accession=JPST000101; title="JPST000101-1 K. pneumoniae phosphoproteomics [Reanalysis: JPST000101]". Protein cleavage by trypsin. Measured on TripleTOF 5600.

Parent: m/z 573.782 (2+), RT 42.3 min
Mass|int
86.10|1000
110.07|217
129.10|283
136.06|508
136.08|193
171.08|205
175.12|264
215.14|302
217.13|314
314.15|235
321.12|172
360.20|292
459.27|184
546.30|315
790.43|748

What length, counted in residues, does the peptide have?
Residue count: 11.

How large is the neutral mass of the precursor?
Neutral mass = 2 × (m/z − 1.00728) = 1145.549 Da.

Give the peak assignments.
y7 at 790.43, y5 at 546.30, y3 at 360.20, y1 at 175.12, y4 at 459.27

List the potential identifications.
(pyro)-QGSTPFSVGQR
Estimated probability: 99%

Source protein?
Outer membrane lipoprotein (slyB, A6T9Y9), residues 121 to 131.

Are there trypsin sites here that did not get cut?
No site was missed.

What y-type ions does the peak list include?
y1, y3, y4, y5 and y7.